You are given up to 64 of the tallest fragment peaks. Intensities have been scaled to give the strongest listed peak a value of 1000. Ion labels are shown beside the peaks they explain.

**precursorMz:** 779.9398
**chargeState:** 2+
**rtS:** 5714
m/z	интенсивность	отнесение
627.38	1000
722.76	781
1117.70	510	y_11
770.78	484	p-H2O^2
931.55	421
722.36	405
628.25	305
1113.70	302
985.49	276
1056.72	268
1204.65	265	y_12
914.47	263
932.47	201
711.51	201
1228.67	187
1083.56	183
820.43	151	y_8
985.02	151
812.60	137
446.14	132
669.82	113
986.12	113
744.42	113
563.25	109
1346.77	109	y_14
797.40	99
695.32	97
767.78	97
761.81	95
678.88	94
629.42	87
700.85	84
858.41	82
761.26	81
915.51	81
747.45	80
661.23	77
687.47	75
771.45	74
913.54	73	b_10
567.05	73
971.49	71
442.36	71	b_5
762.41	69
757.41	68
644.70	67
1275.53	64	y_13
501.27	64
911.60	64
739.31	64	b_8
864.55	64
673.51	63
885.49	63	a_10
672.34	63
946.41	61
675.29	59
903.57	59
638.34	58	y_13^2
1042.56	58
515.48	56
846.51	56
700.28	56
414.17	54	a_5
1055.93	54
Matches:
  LVAASPSISSLLSTGR: 90%
Mass error: -4.9 ppm; Bond coverage: 6 of 15; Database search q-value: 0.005; From protein: E3 UFM1-protein ligase 1 homolog (AB1Y20_014859, A0AB34JW52); Residues: 333-348; Species: Prymnesium parvum; Measured neutral mass: 1557.865 Da; Residues whose order the peaks leave open: L1-V2, P6-I8, L11-R16

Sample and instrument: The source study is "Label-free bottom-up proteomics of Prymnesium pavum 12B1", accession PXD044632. The biological source of the sample is Prymnesium parvum. Sample conditions: strain: 12B1; material: lyophilized cell pellet; extract: tryptic peptides (urea/SDS lysate). The protease used was trypsin. Fragmentation was carried out by CID, with Orbitrap Fusion as the instrument. Low-resolution MS/MS; allow 0.5 m/z on fragment masses.